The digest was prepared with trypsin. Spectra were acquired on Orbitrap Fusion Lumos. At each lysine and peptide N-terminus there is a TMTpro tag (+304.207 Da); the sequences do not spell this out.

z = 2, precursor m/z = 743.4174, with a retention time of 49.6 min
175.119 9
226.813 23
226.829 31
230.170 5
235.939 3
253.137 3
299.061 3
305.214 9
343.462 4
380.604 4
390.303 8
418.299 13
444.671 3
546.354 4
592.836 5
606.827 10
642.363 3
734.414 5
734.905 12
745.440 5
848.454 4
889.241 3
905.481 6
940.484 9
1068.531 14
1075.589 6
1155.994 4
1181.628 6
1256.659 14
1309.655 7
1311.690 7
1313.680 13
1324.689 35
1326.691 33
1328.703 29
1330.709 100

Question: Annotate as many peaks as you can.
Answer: 175.119 = y1; 305.214 = intact tag; 390.303 = a1; 418.299 = b1; 546.354 = b2; 606.827 = b9++; 734.414 = parent-H2O++; 734.905 = parent-NH3++; 848.454 = b5; 905.481 = b6; 940.484 = y9; 1068.531 = y10; 1075.589 = b8

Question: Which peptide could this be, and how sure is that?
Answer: LQGNMGIGHVR
Assignment confidence: almost certain, 99%

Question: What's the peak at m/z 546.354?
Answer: m/z 546.354 is b2: the first 2 residues (LQ), charge 1+.

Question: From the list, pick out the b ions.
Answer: b1, b2, b5, b6, b8 and b9.

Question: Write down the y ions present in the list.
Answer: y1, y9 and y10.